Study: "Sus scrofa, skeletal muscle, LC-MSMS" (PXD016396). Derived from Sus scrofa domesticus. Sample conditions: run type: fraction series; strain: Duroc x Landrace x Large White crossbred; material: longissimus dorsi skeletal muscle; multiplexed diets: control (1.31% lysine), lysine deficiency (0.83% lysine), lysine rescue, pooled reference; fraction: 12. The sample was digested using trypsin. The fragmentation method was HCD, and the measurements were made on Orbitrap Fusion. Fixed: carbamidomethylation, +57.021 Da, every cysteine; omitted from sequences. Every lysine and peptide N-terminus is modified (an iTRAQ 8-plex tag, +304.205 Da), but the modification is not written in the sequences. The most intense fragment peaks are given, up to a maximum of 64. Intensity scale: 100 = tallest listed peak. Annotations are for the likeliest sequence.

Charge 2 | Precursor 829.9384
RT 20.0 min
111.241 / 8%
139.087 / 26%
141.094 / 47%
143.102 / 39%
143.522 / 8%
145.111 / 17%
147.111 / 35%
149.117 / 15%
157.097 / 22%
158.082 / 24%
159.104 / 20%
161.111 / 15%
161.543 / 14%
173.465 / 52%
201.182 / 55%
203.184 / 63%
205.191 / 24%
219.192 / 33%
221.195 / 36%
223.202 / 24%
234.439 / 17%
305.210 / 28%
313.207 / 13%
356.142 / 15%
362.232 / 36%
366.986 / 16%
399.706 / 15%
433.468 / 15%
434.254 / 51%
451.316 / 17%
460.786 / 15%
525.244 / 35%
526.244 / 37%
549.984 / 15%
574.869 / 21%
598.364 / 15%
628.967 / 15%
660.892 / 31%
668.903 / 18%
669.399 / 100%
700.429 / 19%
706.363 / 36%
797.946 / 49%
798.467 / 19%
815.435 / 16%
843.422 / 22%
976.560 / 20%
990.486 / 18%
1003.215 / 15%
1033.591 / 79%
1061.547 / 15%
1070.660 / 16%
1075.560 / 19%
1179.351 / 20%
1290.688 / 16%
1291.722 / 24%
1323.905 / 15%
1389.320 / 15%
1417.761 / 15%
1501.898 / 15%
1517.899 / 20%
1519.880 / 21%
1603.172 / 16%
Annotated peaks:
- 451.316: y1 +K
- 598.364: y2 +M[Oxidation]
- 669.399: y3 +A
- 434.254: b1 +E
- 706.363: b4 +TGN
- 843.422: b5 +H
- 990.486: b6 +F
- 1061.547: b7 +A
- 797.946: precursor-CH4SO²⁺
- 305.210: whole tag
Putative IDs:
1) ETGNHFAM[Oxidation]K: 99%
PTMs: oxidation on M8; Formula: C58[13C]14H115N19[15N]2O21S; Share of listed intensity explained: 22%; Cleavages seen: 6 of 8; Protein match: cAMP-dependent protein kinase catalytic subunit alpha (PRKACA, P36887); Position in protein: 65-73; Species: Sus scrofa